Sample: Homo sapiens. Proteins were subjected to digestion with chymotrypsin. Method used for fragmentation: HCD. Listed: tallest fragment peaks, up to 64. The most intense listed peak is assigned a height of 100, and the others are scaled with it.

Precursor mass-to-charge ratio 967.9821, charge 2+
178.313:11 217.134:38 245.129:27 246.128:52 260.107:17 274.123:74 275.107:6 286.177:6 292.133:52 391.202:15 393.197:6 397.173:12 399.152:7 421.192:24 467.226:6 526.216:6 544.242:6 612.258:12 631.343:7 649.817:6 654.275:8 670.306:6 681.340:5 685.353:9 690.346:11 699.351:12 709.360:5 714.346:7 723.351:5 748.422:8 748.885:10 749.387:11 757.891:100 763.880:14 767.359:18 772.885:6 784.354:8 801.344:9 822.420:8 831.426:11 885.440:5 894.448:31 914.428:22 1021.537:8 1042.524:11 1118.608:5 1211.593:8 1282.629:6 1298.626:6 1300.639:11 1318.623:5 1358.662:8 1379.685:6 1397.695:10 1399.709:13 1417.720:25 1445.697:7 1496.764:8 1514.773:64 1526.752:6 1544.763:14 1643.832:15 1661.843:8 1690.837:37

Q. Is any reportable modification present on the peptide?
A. Yes, the following: carbamidomethylation on C17.

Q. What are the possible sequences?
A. FPPSDEQLKSGTASVVC(cam)L
Confidence: firm, 99%

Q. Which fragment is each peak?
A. [(292.133, "y2"), (391.202, "y3"), (749.387, "y7"), (1021.537, "y10"), (1690.837, "y16"), (894.448, "y17++"), (245.129, "b2"), (544.242, "b5"), (801.344, "b7"), (914.428, "b8"), (1042.524, "b9"), (1358.662, "b13"), (1445.697, "b14"), (723.351, "b14++"), (1544.763, "b15"), (772.885, "b15++"), (1643.832, "b16"), (822.420, "b16++"), (274.123, "y2-H2O"), (885.440, "y17-H2O++"), (714.346, "b14-H2O++"), (1526.752, "b15-H2O"), (763.880, "b15-H2O++"), (217.134, "a2"), (286.177, "internal SVV"), (397.173, "internal PPSD"), (526.216, "internal PPSDE"), (654.275, "internal PPSDEQ"), (670.306, "internal PSDEQL")]

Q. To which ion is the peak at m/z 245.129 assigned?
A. m/z 245.129 represents b2, namely the first 2 residues (FP), charge 1+.

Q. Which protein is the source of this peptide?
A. Immunoglobulin kappa constant (IGKC, P01834), residues 11 to 28; the same sequence is also encoded elsewhere (other genes: 1).

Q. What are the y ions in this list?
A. y2, y3, y7, y10, y16 and y17.

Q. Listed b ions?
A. b2, b5, b7, b8, b9, b13, b14, b15 and b16.